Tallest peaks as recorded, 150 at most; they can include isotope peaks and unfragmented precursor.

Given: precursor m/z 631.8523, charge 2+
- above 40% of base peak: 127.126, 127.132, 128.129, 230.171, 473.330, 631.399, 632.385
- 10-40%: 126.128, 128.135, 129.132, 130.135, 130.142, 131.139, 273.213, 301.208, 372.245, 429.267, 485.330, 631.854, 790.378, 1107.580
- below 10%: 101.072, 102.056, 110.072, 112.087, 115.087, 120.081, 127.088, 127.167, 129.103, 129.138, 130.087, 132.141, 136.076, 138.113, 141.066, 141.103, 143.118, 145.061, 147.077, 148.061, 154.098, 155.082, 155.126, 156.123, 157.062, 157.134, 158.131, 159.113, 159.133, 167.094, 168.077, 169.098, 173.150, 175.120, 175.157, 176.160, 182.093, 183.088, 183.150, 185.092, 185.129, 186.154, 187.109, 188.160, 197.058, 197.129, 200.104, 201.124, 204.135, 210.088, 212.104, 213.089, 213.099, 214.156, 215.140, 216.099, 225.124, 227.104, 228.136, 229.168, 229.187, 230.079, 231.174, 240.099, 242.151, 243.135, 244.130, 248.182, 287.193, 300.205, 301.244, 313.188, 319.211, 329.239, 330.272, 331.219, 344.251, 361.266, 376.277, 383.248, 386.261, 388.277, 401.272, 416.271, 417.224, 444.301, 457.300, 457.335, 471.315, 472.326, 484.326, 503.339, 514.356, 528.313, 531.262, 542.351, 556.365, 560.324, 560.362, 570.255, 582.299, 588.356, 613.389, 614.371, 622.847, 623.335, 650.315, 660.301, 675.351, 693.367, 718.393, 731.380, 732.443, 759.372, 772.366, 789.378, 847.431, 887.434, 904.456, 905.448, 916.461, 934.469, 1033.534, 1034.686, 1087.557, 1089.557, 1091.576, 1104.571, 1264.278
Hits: {"[+229.1629]-VSGSDDPK[+229.1629]": "99%"}
Calculated monoisotopic mass: 1261.6920 Da | Precursor mass error: -1.5 ppm | Intensity explained: 56% | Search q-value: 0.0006
Assignments: reporter ion at 127.13 | tag ion at 230.17 | reporter ion at 128.13 | y2 at 473.33 | reporter ion at 127.13 | p++ at 631.85 | reporter ion at 126.13 | b6 at 790.38 | reporter ion at 129.13 | reporter ion at 128.14 | reporter ion at 131.14 | reporter ion at 130.14 | reporter ion at 130.14 | reporter ion at 129.14 | b1 at 329.24 | a1 at 301.24 | b5 at 675.35 | y1 at 376.28 | y7 at 934.47 | tag ion 13C at 231.17 | b2 at 416.27 | y3 at 588.36 | p-H2O++ at 622.85 | y6 at 847.43 | b6-H2O at 772.37 | b4 at 560.32 | a2 at 388.28 | p-NH3++ at 623.34 | reporter ion 13C at 132.14 | b7 at 887.43 | y7-H2O at 916.46

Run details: The sample comes from Cupriavidus necator H16. The sample: strain: H16; material: cells. Digestion of the proteins employed trypsin. These spectra were measured on Q Exactive. Where isotope peaks gave a fragment's charge, it was converted to its singly charged m/z.